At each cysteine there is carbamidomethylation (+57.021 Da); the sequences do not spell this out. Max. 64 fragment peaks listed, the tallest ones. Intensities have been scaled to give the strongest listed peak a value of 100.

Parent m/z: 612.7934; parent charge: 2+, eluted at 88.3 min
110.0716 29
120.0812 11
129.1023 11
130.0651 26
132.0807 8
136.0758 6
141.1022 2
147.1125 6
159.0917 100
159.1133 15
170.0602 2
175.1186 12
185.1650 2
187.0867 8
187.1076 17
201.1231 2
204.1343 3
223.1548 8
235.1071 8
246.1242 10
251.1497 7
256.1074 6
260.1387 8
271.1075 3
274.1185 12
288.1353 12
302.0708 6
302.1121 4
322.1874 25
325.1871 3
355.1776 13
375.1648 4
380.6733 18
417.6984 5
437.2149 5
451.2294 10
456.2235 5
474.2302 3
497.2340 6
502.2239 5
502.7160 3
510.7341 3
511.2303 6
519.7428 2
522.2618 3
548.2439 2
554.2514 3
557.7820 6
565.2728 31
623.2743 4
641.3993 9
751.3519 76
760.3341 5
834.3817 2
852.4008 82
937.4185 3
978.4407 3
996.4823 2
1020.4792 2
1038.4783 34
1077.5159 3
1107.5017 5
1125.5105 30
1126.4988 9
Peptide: VSWTWNEFR, 0.99
Modifications: none
Calculated mass: 1223.5724 Da
Precursor error: -0.1 ppm
Bond coverage: 8 of 8
Residues the ladder does not order: none
Fragment matches:
175.1186 → y1
322.1874 → y2
451.2294 → y3
565.2728 → y4
751.3519 → y5
852.4008 → y6
1038.4783 → y7
519.7428 → y7^2
1125.5105 → y8
187.1076 → b2
474.2302 → b4
548.2439 → y4-NH3
834.3817 → y6-H2O
417.6984 → y6-H2O^2
510.7341 → y7-H2O^2
511.2303 → y7-NH3^2
1107.5017 → y8-H2O
554.2514 → y8-H2O^2
355.1776 → b3-H2O
456.2235 → b4-H2O
159.1133 → a2
246.1242 → int. SW-CO
256.1074 → int. SW-H2O
260.1387 → int. WT-CO
274.1185 → int. SW
288.1353 → int. WT
375.1648 → int. SWT
120.0812 → immonium F
159.0917 → immonium W

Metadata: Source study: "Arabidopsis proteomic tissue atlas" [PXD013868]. The biological material was derived from Arabidopsis thaliana. Sample details: strain: Columbia-0; genotype: wild type. The enzyme used for digestion was trypsin. Precursors were fragmented using HCD; instrument: Q Exactive HF.